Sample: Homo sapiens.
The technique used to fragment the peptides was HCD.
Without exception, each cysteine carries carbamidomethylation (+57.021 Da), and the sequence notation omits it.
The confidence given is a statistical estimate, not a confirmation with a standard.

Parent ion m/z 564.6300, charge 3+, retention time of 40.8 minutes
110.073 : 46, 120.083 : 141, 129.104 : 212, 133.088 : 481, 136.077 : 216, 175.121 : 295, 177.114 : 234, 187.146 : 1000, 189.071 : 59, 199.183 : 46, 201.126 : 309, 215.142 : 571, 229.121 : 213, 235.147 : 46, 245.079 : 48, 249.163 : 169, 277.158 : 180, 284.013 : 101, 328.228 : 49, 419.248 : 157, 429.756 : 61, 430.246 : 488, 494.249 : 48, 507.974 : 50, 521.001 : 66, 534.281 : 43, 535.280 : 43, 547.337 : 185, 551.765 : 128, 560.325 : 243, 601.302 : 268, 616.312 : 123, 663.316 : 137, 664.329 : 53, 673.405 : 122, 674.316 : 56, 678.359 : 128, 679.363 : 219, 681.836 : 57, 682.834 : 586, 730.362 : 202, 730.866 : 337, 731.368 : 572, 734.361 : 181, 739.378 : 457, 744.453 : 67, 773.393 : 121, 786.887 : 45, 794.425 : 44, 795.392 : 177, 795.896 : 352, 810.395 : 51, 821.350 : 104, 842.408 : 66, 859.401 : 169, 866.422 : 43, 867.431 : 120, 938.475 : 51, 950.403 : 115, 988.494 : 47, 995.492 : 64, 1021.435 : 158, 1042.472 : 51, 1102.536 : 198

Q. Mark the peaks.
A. immonium Y (136.077) | y1 (175.121) | a2 (187.146) | b2 (215.142) | IY-CO internal (249.163) | IY internal (277.158) | b3 (328.228) | y4 (430.246) | y9²⁺ (494.249) | y10²⁺ (551.765) | y11²⁺ (601.302) | y6 (616.312) | y12-NH3²⁺ (674.316) | y12²⁺ (682.834) | y7 (730.362) | y13-NH3²⁺ (730.866) | y13-NH3²⁺ 13C (731.368) | y13²⁺ (739.378) | y8 (859.401) | y10 (1102.536)

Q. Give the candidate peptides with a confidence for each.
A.
#1 TLIYVDKENGEPGTR | near certain

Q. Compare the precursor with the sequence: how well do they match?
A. By calculation the m/z is 564.6248, which means an error of +9.2 ppm.

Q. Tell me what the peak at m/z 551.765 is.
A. The signal at m/z 551.765 is annotated y10²⁺: the last 10 residues (DKENGEPGTR), charge 2+.